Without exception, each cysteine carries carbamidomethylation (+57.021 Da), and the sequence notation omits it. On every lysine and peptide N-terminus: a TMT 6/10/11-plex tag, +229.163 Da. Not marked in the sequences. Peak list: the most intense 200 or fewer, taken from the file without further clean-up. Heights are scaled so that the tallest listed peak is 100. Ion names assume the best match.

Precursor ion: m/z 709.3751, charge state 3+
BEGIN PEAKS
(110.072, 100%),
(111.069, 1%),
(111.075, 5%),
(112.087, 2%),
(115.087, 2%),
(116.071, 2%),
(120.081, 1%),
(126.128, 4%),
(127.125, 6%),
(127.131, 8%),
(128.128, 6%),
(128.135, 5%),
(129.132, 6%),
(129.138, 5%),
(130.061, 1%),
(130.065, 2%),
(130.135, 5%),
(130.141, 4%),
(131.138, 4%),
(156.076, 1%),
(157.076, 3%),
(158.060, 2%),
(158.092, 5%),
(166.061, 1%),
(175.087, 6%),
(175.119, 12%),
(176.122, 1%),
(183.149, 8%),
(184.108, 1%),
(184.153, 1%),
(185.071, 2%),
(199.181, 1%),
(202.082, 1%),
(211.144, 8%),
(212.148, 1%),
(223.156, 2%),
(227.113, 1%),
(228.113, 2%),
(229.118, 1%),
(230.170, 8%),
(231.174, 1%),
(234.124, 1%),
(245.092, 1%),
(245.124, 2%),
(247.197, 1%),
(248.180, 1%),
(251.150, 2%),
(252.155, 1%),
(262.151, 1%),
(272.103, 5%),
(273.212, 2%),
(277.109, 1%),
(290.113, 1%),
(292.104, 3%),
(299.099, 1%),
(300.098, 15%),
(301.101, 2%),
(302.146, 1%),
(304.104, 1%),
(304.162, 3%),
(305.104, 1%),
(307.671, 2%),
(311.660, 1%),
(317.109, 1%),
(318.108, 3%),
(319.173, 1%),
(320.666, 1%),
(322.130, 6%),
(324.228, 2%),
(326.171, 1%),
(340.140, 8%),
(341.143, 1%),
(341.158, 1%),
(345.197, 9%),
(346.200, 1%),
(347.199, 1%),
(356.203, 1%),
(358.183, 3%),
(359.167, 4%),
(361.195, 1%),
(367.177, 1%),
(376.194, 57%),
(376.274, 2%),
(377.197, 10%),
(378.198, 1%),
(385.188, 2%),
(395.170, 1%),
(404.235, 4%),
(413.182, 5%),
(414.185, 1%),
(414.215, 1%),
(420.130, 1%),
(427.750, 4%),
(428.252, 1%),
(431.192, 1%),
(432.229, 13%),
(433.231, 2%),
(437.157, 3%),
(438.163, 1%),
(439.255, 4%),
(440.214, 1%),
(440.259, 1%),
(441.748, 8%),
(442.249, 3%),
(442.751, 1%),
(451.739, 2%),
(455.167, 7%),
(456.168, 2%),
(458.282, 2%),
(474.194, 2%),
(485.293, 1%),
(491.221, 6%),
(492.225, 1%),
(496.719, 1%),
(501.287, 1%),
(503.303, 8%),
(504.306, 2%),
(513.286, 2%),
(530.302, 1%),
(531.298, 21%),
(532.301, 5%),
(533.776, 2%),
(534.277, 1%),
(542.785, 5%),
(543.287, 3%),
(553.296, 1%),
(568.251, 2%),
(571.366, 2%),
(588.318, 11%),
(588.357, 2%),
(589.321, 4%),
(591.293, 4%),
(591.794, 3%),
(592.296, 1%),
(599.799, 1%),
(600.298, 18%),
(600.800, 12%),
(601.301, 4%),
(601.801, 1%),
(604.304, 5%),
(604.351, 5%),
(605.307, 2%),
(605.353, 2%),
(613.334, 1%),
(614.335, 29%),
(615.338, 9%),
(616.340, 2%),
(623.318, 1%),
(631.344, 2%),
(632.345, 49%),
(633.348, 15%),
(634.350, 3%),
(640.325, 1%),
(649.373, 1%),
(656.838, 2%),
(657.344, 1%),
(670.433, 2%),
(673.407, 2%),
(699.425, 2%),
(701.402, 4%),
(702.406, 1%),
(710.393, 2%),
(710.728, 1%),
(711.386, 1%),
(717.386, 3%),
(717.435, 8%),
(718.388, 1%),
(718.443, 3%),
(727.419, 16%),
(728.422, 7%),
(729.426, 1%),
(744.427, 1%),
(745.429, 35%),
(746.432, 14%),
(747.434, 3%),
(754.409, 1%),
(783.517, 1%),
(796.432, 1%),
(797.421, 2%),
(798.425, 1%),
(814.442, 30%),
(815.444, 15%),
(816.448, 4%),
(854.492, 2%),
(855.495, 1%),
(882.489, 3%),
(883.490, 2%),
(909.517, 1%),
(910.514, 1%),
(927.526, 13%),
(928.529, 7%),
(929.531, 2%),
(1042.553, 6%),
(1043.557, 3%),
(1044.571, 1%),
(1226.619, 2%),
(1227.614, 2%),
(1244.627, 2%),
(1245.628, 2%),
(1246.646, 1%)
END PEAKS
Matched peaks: 175.12 [y1], 262.15 [y2], 319.17 [y3], 376.19 [y4], 491.22 [y5], 604.30 [y6], 717.39 [y7], 814.44 [y8], 927.53 [y9], 1042.55 [y10], 1244.63 [y11], 345.20 [b1], 432.23 [b2], 531.30 [b3], 632.35 [b4], 745.43 [b5], 882.49 [b6], 441.75 [b6^2+], 542.79 [b7^2+], 600.30 [b8^2+], 656.84 [b9^2+], 158.09 [y1-NH3], 245.12 [y2-NH3], 302.15 [y3-NH3], 358.18 [y4-H2O], 359.17 [y4-NH3], 474.19 [y5-NH3], 796.43 [y8-H2O], 797.42 [y8-NH3], 909.52 [y9-H2O], 1226.62 [y11-H2O], 414.22 [b2-H2O], 513.29 [b3-H2O], 614.34 [b4-H2O], 727.42 [b5-H2O], 533.78 [b7-H2O^2+], 591.29 [b8-H2O^2+], 404.24 [a2], 503.30 [a3], 604.35 [a4], 717.44 [a5], 854.49 [a6], 183.15 [int(LP-CO)], 202.08 [int(GGS)], 211.14 [int(LP)], 223.16 [int(LH-CO)], 229.12 [int(DL)], 251.15 [int(LH)], 290.11 [int(W(ox)D-CO)], 317.11 [int(DGGS)], 318.11 [int(W(ox)D)], 324.23 [int(LPL)], 326.17 [int(DLP)], 340.14 [int(HW(ox))], 431.19 [int(W(ox)DL)], 439.26 [int(DLPL)], 455.17 [int(HW(ox)D)], 553.30 [int(PLIDGG)], 568.25 [int(LHW(ox)D)], 110.07 [immonium H], 112.09 [immonium R-NH3], 230.17 [tag ion], 126.13 [reporter], 127.13 [reporter], 127.13 [reporter], 128.13 [reporter], 128.14 [reporter], 129.13 [reporter], 129.14 [reporter], 130.14 [reporter], 130.14 [reporter], 131.14 [reporter], 111.08 [immonium H M+1], 176.12 [y1 M+1], 184.15 [int(LP-CO) M+1], 212.15 [int(LP) M+1], 231.17 [tag ion M+1], 341.14 [int(HW(ox)) M+1], 346.20 [b1 M+1], 377.20 [y4 M+1], 378.20 [y4 M+2], 433.23 [b2 M+1], 440.26 [int(DLPL) M+1], 442.25 [b6^2+ M+1], 442.75 [b6^2+ M+2], 456.17 [int(HW(ox)D) M+1], 492.23 [y5 M+1], 504.31 [a3 M+1], 532.30 [b3 M+1], 534.28 [b7-H2O^2+ M+1], 543.29 [b7^2+ M+1], 591.79 [b8-H2O^2+ M+1], 592.30 [b8-H2O^2+ M+2], 600.80 [b8^2+ M+1], 601.30 [b8^2+ M+2], 601.80 [b8^2+ M+3], 605.31 [y6 M+1], 605.35 [a4 M+1], 615.34 [b4-H2O M+1], 616.34 [b4-H2O M+2], 633.35 [b4 M+1], 634.35 [b4 M+2], 657.34 [b9^2+ M+1], 718.39 [y7 M+1], 718.44 [a5 M+1], 728.42 [b5-H2O M+1], 729.43 [b5-H2O M+2], 746.43 [b5 M+1], 747.43 [b5 M+2], 798.43 [y8-NH3 M+1], 815.44 [y8 M+1], 816.45 [y8 M+2], 855.50 [a6 M+1], 883.49 [b6 M+1], 910.51 [y9-H2O M+1], 928.53 [y9 M+1], 929.53 [y9 M+2], 1043.56 [y10 M+1], 1227.61 [y11-H2O M+1], 1245.63 [y11 M+1]
Best hit: DSVTLHW(ox)DLPLIDGGSR
Est. probability: 90%
Mods: oxidation on W7
Monoisotopic mass: 2125.1007 Da
Error: +1.3 ppm
Share of listed intensity explained: 83%
Cleavages seen: 16 of 16
Source protein: Titin (Ttn, A2ASS6)
Location: 22671-22687
Organism: Mus musculus
Observed mass: 2125.103 Da
Order not shown by the fragments: none

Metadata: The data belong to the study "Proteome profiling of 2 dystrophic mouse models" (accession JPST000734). The sample was prepared from Mus musculus. Recorded for this sample: strain: C57BL/6 background; material: tibialis anterior muscle; health: mixed: healthy and Duchenne muscular dystrophy models; time: 16 weeks of age; multiplexed genotypes: wild type, mdx, mdx52 (3 mice each); fraction: IEF fraction 32. For digestion, trypsin was used. Which instrument and fragmentation? Q Exactive and HCD.